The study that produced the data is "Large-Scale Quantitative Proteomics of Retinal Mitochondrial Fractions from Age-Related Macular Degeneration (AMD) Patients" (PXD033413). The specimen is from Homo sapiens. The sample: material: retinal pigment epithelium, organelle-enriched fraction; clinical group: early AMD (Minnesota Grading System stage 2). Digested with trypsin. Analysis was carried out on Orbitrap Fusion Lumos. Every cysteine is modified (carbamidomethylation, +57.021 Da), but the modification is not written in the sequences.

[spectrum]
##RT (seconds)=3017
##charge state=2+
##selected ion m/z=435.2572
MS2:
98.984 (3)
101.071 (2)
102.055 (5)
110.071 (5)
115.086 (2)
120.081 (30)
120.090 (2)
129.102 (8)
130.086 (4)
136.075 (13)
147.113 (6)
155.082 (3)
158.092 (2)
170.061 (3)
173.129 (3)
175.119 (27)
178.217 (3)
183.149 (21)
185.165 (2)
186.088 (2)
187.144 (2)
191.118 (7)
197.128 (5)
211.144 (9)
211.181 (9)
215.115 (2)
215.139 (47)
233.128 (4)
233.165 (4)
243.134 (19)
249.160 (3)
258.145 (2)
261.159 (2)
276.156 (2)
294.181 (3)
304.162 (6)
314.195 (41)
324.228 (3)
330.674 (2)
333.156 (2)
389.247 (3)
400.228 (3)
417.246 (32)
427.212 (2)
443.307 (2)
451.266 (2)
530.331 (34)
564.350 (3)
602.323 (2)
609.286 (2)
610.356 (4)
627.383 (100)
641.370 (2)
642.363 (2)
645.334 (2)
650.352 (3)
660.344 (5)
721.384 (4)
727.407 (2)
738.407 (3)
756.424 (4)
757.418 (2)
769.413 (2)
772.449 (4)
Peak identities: 102.055 immonium E | 158.092 y1-NH3 | 175.119 y1 | 183.149 internal PL-CO | 211.144 internal PL | 215.139 a2 | 243.134 b2 | 304.162 y2 | 314.195 y5++ | 324.228 internal PLL | 417.246 y3 | 530.331 y4 | 610.356 y5-NH3 | 627.383 y5 | 756.424 y6
Assignment: LEPLLER
Conf.: 99%
Modified residues: none; Chemical formula: C39H68N10O12; Theoretical neutral mass: 868.5018 Da; Precursor error: -2.3 ppm; Explained intensity: 65%; Cleavages seen: 6 of 6; Precursor neutral mass: 868.500 Da